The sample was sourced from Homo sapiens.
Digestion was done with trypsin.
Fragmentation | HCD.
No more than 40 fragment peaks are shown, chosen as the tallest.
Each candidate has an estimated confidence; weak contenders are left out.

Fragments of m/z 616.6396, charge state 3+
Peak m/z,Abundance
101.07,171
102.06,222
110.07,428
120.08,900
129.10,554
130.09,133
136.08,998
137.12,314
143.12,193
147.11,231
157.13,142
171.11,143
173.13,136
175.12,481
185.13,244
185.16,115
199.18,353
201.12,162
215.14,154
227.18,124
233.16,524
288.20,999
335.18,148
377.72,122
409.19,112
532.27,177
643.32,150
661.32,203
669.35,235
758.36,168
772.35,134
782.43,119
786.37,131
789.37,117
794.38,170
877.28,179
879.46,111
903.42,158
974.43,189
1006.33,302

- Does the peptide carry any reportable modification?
  None to report.

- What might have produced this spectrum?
  FLHRDIYNQEEDLR
Confidence in the match: 0.99

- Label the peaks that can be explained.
  - y1, 175.12
- y2, 288.20
- y4, 532.27
- y5, 661.32
- y6, 789.37
- y7, 903.42
- y12++, 794.38
- b5, 669.35
- b5++, 335.18
- b6, 782.43
- y6-NH3, 772.35
- a2, 233.16
- internal-HRD, 409.19
- Imm-Q, 101.07
- Imm-E, 102.06
- Imm-H, 110.07
- Imm-F, 120.08
- Imm-Y, 136.08

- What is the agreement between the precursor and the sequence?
  We calculate m/z 616.6393, so the error is +0.4 ppm.

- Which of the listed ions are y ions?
  y1, y2, y4, y5, y6, y7 and y12.

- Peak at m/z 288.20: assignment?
  m/z 288.20 is due to y2, that is, the last 2 residues (LR), charge 1+.

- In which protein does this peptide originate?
  HLA class II histocompatibility antigen, DR beta 5 chain (HLA-DRB5, Q30154), residues 55 to 68.